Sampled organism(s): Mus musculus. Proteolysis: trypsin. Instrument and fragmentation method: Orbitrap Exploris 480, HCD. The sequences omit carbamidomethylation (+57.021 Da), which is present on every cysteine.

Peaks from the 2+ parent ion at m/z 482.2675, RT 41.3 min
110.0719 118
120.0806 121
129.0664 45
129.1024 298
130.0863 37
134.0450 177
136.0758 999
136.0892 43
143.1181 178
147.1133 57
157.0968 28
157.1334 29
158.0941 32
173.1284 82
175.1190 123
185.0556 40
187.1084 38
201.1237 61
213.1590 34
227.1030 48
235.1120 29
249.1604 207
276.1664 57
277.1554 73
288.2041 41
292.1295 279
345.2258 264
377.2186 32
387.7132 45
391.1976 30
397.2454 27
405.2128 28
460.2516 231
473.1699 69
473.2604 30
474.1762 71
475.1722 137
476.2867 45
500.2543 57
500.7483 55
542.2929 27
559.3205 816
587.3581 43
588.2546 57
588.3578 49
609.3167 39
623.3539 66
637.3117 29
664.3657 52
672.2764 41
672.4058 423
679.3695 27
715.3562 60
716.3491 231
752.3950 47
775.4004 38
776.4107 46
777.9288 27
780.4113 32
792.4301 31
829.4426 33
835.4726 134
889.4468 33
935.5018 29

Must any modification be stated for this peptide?
No, there is none to report.

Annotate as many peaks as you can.
129.0664 b2, 136.0758 Imm-Y, 158.0941 y1-NH3, 175.1190 y1, 213.1590 int IV, 249.1604 int YI-CO, 277.1554 int YI, 288.2041 y2, 292.1295 b3, 345.2258 y3, 377.2186 a4, 405.2128 b4, 460.2516 y4, 473.2604 parent-H2O^2, 542.2929 y5-NH3, 559.3205 y5, 672.4058 y6, 835.4726 y7

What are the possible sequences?
GAYIVDGLR
Est. probability: 99%
Could also be: n/a